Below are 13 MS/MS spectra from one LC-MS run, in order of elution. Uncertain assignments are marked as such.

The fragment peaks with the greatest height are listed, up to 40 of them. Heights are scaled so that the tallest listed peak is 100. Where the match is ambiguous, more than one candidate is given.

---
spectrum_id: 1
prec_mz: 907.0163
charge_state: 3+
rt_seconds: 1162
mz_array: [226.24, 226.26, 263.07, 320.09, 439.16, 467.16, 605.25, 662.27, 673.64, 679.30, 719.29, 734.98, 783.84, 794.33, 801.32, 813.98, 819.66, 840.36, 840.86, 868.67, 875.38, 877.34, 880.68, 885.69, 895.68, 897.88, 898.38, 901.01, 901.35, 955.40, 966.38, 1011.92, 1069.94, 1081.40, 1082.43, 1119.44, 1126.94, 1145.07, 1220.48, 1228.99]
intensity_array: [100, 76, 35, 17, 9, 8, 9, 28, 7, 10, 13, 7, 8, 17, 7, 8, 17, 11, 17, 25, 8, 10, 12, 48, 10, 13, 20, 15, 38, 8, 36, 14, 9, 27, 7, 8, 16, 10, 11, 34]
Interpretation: DM[+15.9949]GFDDNNNNKN[+0.9840]NKDGDDENSSSR (prob. 45%) / DM[+15.9949]GFDDNNNNKNN[+0.9840]KDGDDENSSSR (prob. 25%) / DM[+15.9949]GFDDNNN[+0.9840]NKNNKDGDDENSSSR (prob. 15%) / DM[+15.9949]GFDDNNNN[+0.9840]KNNKDGDDENSSSR (prob. 10%)
Same sequence; the site is what is uncertain.
Assigned peaks for the leading candidate: {"263.07": "b2", "320.09": "b3", "439.16": "a4", "467.16": "b4", "605.25": "y11++", "662.27": "y12++", "679.30": "y6", "783.84": "y14++", "794.33": "y7", "819.66": "y22+++", "840.86": "y15++", "868.67": "y23+++", "877.34": "b15++", "885.69": "precursor-CH4SO+++", "897.88": "y16++", "898.38": "y16++ isotope", "901.01": "precursor-H2O+++", "901.35": "precursor-NH3+++", "966.38": "y9", "1011.92": "y18++", "1081.40": "y10", "1126.94": "y20++", "1220.48": "y22-NH3++", "1228.99": "y22++"}

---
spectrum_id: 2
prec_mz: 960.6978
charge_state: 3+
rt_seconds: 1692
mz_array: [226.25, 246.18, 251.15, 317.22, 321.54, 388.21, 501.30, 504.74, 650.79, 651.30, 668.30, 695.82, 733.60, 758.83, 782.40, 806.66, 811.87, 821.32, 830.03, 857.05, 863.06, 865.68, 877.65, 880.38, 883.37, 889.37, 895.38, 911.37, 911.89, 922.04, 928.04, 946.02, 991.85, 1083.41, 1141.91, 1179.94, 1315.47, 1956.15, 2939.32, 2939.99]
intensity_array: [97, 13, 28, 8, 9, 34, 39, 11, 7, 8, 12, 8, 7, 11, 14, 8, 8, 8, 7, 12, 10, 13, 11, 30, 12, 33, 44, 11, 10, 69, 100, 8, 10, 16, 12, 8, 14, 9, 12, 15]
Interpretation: IHHHDSSS[+79.9663]S[+79.9663]SESEYEKPDS[+79.9663]PSAVK (prob. 10%) / IHHHDSSSS[+79.9663]S[+79.9663]ESEYEKPDS[+79.9663]PSAVK (prob. 10%) / IHHHDSSS[+79.9663]SS[+79.9663]ESEYEKPDS[+79.9663]PSAVK (prob. 10%) / IHHHDS[+79.9663]SSS[+79.9663]SESEYEKPDS[+79.9663]PSAVK (prob. 10%)
Same sequence; the site is what is uncertain.
Assigned peaks for the leading candidate: {"246.18": "y2", "251.15": "b2", "317.22": "y3", "388.21": "b3", "501.30": "y5", "504.74": "y9++", "650.79": "y11++", "651.30": "y11++ isotope", "668.30": "y6", "758.83": "y13++", "782.40": "y8-H3PO4", "880.38": "y8", "883.37": "b8-H3PO4", "928.04": "precursor-H3PO4+++", "991.85": "b16-H2O++", "1315.47": "y22++"}

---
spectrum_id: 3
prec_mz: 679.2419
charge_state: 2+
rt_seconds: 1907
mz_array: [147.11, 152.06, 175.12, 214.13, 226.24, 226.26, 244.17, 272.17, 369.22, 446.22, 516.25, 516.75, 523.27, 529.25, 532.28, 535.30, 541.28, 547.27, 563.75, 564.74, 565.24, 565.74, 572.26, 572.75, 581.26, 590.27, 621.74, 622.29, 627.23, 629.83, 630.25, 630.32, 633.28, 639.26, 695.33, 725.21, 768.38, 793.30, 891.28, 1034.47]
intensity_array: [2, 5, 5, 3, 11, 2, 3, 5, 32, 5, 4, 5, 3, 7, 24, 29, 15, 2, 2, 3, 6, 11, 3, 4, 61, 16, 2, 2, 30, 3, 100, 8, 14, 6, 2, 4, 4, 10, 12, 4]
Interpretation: GRS[+79.9663]YT[+79.9663]PS[+79.9663]PPR (prob. 98%)
Assigned peaks: {"175.12": "y1", "214.13": "b2", "272.17": "y2", "369.22": "y3", "446.22": "b4-H3PO4", "535.30": "y5-H3PO4", "627.23": "b5-H3PO4", "630.25": "precursor-H3PO4++", "633.28": "y5", "725.21": "b5", "891.28": "b7-H3PO4"}

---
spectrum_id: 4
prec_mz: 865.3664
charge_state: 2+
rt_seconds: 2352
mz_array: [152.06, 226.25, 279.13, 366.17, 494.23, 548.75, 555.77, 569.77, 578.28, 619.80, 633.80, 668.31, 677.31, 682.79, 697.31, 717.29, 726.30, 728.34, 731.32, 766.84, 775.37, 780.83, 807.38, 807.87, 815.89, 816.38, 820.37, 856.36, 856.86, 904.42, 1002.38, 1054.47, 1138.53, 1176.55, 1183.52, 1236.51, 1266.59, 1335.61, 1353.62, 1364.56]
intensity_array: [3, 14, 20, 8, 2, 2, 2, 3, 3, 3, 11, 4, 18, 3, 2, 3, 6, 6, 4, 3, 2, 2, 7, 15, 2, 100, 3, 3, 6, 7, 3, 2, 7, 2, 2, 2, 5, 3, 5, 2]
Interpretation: VAS[+79.9663]DTYREPHQSPY (prob. 70%) / VASDT[+79.9663]YREPHQSPY (prob. 25%)
Same sequence; the site is what is uncertain.
Assigned peaks for the leading candidate: {"279.13": "y2", "366.17": "y3", "494.23": "y4", "569.77": "b10-H3PO4++", "633.80": "b11-H3PO4++", "677.31": "b12-H3PO4++", "682.79": "b11++", "717.29": "b12-H2O++", "726.30": "b12++", "728.34": "y6", "731.32": "y12-H3PO4++", "766.84": "y13-H3PO4++", "775.37": "b7-H3PO4", "816.38": "precursor-H3PO4++", "856.36": "precursor-H2O++", "856.86": "precursor-NH3++", "904.42": "b8-H3PO4", "1138.53": "b10-H3PO4", "1176.55": "y9", "1236.51": "b10", "1266.59": "b11-H3PO4", "1353.62": "b12-H3PO4", "1364.56": "b11"}

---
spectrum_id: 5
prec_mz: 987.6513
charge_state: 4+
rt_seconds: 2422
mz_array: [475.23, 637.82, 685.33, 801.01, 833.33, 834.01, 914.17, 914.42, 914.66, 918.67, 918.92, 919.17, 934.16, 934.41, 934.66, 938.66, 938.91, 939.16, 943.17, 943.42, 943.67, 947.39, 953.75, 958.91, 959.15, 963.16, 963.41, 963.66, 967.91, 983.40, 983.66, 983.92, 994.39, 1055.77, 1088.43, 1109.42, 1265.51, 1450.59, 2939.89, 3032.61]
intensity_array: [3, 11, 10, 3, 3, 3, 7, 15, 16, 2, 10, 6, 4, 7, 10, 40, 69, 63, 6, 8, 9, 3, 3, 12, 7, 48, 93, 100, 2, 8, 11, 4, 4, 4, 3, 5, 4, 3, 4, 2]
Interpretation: STRPQDAGPHARPPS[+79.9663]S[+79.9663]SGRS[+79.9663]VEGQGVDC[+57.0215]TEEANDR (prob. 15%) / STRPQDAGPHARPPS[+79.9663]SS[+79.9663]GRS[+79.9663]VEGQGVDC[+57.0215]TEEANDR (prob. 15%) / STRPQDAGPHARPPSS[+79.9663]S[+79.9663]GRS[+79.9663]VEGQGVDC[+57.0215]TEEANDR (prob. 15%) / STRPQDAGPHARPPS[+79.9663]S[+79.9663]S[+79.9663]GRSVEGQGVDC[+57.0215]TEEANDR (prob. 15%)
Same sequence; the site is what is uncertain.
Assigned peaks for the leading candidate: {"475.23": "y4", "637.82": "b12++", "685.33": "b6", "833.33": "b22+++", "963.16": "precursor-H3PO4++++", "963.41": "precursor-H3PO4++++ isotope", "963.66": "precursor-H3PO4++++ 2nd isotope", "983.40": "precursor-NH3++++", "983.66": "precursor-NH3++++ isotope", "994.39": "y8", "1088.43": "y29+++", "1109.42": "y9", "1265.51": "y11", "1450.59": "y13"}

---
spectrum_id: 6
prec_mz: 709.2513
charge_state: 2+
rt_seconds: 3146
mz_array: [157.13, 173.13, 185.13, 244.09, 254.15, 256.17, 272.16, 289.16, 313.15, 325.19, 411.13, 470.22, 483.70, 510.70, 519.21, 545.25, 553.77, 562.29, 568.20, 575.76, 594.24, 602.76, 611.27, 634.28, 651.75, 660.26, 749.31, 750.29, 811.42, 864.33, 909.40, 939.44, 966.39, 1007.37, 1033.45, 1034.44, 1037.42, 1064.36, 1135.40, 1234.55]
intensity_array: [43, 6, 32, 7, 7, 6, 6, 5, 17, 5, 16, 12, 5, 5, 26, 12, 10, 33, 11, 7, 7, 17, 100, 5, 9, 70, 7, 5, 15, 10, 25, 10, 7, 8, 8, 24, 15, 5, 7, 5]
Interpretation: ALAS[+79.9663]FRS[+79.9663]NPT[+79.9663]N (prob. 98%)
Assigned peaks: {"157.13": "a2", "185.13": "b2", "256.17": "b3", "313.15": "y3-H3PO4", "325.19": "b4-H3PO4", "411.13": "y3", "568.20": "y9-H3PO4++", "594.24": "b10-H3PO4++", "660.26": "precursor-H3PO4++", "750.29": "y6-H3PO4", "909.40": "b8-H3PO4", "1007.37": "b8", "1064.36": "y8-H3PO4", "1135.40": "y9-H3PO4"}

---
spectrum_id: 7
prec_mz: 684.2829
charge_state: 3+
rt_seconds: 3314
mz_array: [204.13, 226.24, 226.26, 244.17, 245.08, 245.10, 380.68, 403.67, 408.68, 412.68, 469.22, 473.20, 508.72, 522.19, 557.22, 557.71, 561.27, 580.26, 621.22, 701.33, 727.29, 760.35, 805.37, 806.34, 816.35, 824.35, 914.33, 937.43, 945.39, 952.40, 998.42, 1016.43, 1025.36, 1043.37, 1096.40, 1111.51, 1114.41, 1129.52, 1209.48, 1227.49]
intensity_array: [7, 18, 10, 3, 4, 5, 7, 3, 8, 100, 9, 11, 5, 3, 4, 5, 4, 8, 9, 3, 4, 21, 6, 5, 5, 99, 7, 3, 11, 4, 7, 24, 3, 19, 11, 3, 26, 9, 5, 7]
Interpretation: TPAGYAS[+79.9663]ADEALPM[+15.9949]SSSN[+0.9840]GK (prob. 90%)
Assigned peaks: {"204.13": "y2", "245.08": "int(DE)", "245.10": "int(PM[+15.9949])", "380.68": "y8-CH4SO++", "403.67": "y8-H2O++", "412.68": "y8++", "469.22": "y9++", "561.27": "b6", "580.26": "y6", "621.22": "int(PM[+15.9949]SSSN[+0.9840])", "701.33": "b8-H3PO4", "727.29": "y7", "760.35": "y8-CH4SO", "806.34": "y8-H2O", "816.35": "b9-H3PO4", "824.35": "y8", "914.33": "b9", "937.43": "y9", "945.39": "b10-H3PO4", "1016.43": "b11-H3PO4", "1025.36": "b10-H2O", "1043.37": "b10", "1096.40": "b11-H2O", "1114.41": "b11", "1129.52": "b12-H3PO4", "1209.48": "b12-H2O", "1227.49": "b12"}

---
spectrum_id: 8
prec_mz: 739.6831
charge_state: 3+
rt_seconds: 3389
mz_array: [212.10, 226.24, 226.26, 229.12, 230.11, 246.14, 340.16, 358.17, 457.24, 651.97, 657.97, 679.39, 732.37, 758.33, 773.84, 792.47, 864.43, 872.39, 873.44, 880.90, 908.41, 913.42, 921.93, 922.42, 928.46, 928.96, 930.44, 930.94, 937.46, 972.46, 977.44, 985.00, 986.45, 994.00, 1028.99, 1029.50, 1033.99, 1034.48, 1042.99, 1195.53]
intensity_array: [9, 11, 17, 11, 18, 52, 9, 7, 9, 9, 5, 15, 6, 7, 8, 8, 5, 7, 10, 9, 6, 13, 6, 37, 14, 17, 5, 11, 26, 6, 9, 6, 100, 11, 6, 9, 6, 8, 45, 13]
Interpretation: GATQVGTSHDATS[+79.9663]PRPSIQLN (prob. 50%) / GATQVGTSHDAT[+79.9663]SPRPSIQLN (prob. 15%) / GATQVGTS[+79.9663]HDATSPRPSIQLN (prob. 15%) / GATQVGT[+79.9663]SHDATSPRPSIQLN (prob. 5%)
Same sequence; the site is what is uncertain.
Assigned peaks for the leading candidate: {"212.10": "b3-H2O", "229.12": "y2-NH3", "230.11": "b3", "246.14": "y2", "340.16": "b4-H2O", "358.17": "b4", "457.24": "b5", "679.39": "int(PRPSIQ)", "773.84": "b15++", "872.39": "y16-NH3++", "873.44": "b18-H3PO4++", "880.90": "y16++", "913.42": "b18-H2O++", "921.93": "y17-NH3++", "922.42": "b18++", "930.44": "y17++", "930.94": "y17++ isotope", "937.46": "b19-H3PO4++", "977.44": "b19-H2O++", "986.45": "b19++", "994.00": "b20-H3PO4++", "1033.99": "b20-H2O++", "1034.48": "b20-NH3++", "1042.99": "b20++", "1195.53": "b13-H3PO4"}

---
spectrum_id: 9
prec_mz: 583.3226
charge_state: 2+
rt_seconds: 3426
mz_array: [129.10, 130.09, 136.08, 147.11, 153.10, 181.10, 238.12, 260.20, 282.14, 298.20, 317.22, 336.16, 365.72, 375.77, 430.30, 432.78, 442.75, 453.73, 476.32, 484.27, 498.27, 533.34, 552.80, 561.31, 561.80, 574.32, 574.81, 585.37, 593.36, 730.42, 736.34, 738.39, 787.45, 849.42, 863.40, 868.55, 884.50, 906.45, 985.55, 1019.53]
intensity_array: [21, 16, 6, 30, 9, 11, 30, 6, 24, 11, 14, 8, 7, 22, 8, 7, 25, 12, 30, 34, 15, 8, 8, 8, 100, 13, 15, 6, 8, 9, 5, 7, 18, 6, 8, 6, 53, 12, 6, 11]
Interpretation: T[-18.0106]PTPGHYLGLK (prob. 80%) / TPT[-18.0106]PGHYLGLK (prob. 5%)
Same sequence; the site is what is uncertain.
Assigned peaks for the leading candidate: {"129.10": "y1-H2O", "130.09": "y1-NH3", "136.08": "immonium Y", "147.11": "y1", "153.10": "a2", "181.10": "b2", "260.20": "y2", "282.14": "b3", "317.22": "y3", "365.72": "y6++", "430.30": "y4", "442.75": "y8++", "453.73": "b9++", "484.27": "y9-H2O++", "574.32": "precursor-H2O++", "574.81": "precursor-NH3++", "593.36": "y5", "730.42": "y6", "736.34": "b7", "787.45": "y7", "849.42": "b8", "884.50": "y8", "906.45": "b9", "985.55": "y9", "1019.53": "b10"}

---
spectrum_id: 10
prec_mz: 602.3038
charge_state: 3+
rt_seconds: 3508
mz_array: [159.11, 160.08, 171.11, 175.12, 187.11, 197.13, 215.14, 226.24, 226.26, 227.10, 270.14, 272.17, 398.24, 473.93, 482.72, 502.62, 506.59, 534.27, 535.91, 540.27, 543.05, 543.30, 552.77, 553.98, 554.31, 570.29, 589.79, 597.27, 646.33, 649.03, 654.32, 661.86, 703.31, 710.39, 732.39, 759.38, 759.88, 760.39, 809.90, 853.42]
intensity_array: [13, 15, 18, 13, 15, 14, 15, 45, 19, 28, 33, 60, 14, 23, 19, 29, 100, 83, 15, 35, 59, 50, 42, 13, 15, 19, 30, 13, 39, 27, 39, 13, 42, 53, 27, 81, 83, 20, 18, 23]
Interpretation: VSTPEILTPSGQRS[+79.9663]PR (prob. 90%) / VSTPEILTPS[+79.9663]GQRSPR (prob. 5%)
Same sequence; the site is what is uncertain.
Assigned peaks for the leading candidate: {"159.11": "a2", "175.12": "y1", "187.11": "b2", "270.14": "b3-H2O", "272.17": "y2", "482.72": "y8++", "506.59": "y13+++", "540.27": "y14+++", "589.79": "y10++", "646.33": "y11++", "661.86": "y12-H3PO4++", "710.39": "y13-H3PO4++", "759.38": "y13++", "759.88": "y13++ isotope", "809.90": "y14++", "853.42": "y15++"}

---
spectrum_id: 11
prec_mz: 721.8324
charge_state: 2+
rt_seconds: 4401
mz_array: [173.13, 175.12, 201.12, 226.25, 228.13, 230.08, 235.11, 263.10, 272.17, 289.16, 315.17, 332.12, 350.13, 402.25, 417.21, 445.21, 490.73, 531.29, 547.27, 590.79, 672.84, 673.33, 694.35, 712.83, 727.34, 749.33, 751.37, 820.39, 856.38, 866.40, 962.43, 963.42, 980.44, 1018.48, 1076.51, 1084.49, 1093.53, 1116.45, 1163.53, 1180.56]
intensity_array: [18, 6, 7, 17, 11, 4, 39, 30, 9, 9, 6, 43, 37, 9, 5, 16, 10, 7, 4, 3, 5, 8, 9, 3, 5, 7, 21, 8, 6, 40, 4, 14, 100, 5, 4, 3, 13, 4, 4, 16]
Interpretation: DFSINN[+0.9840]GYELNR (prob. 99%)
Assigned peaks: {"173.13": "int(SI-CO)", "175.12": "y1", "201.12": "int(SI)", "228.13": "int(IN)", "230.08": "int(NN[+0.9840])", "235.11": "a2", "263.10": "b2", "289.16": "y2", "315.17": "int(SIN)", "332.12": "b3-H2O", "350.13": "b3", "402.25": "y3", "445.21": "b4-H2O", "490.73": "y8++", "531.29": "y4", "547.27": "y9++", "590.79": "y10++", "694.35": "y5", "712.83": "precursor-H2O++", "751.37": "y6", "866.40": "y7", "962.43": "y8-H2O", "963.42": "y8-NH3", "980.44": "y8", "1076.51": "y9-NH3", "1093.53": "y9", "1163.53": "y10-NH3", "1180.56": "y10"}

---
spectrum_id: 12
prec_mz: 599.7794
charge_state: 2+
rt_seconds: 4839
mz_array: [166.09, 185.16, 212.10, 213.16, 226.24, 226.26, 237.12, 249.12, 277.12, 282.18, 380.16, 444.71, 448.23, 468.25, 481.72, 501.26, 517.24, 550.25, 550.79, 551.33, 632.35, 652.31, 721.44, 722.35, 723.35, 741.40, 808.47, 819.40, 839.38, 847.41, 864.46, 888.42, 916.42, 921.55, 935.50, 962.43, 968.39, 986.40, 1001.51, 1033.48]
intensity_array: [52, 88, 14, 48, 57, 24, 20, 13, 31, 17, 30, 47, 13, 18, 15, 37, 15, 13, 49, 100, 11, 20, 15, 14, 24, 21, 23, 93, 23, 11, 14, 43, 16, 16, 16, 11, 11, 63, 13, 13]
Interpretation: VLS[+79.9663]PDRVDAF (prob. 99%)
Assigned peaks: {"166.09": "y1", "185.16": "a2", "213.16": "b2", "237.12": "y2", "282.18": "b3-H3PO4", "380.16": "b3", "444.71": "y8-H3PO4++", "468.25": "b9-H3PO4++", "481.72": "b8++", "501.26": "y9-H3PO4++", "517.24": "b9++", "550.25": "y9++", "550.79": "precursor-H3PO4++", "722.35": "y6", "819.40": "y7", "847.41": "b7", "864.46": "b8-H3PO4", "888.42": "y8-H3PO4", "935.50": "b9-H3PO4", "962.43": "b8", "968.39": "y8-H2O", "986.40": "y8", "1001.51": "y9-H3PO4", "1033.48": "b9"}

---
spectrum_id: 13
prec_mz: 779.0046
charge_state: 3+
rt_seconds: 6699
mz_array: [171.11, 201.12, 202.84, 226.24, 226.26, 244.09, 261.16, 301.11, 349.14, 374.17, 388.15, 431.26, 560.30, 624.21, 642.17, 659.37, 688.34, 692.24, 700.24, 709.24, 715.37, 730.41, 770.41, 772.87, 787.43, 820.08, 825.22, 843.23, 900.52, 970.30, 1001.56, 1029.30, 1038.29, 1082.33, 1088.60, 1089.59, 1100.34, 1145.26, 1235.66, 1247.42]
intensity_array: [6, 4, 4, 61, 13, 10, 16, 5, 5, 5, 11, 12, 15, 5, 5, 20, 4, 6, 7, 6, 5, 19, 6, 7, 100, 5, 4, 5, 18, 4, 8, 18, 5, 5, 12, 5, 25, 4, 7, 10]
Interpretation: DQGSC[+57.0215]GSC[+47.9847]WAFSTIGAVEGINK (prob. 90%)
Assigned peaks: {"171.11": "int(IG)", "244.09": "b2", "261.16": "y2", "301.11": "b3", "388.15": "b4", "431.26": "y4", "560.30": "y5", "659.37": "y6", "692.24": "b7", "730.41": "y7", "770.41": "y8-NH3", "787.43": "y8", "825.22": "b8-H2O", "843.23": "b8", "900.52": "y9", "1001.56": "y10", "1029.30": "b9", "1082.33": "b10-H2O", "1088.60": "y11", "1100.34": "b10", "1235.66": "y12"}

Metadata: Source organism: Arabidopsis thaliana. Conditions of this sample: strain: Col-0; genotype: wild type; material: root; treatment: abscisic acid (ABA); dose: 50 µM; time: 0 min; extract: phosphopeptide enrichment (HAMMOC). Digestion enzyme: trypsin. Fragmentation by HCD; spectra measured on Q Exactive.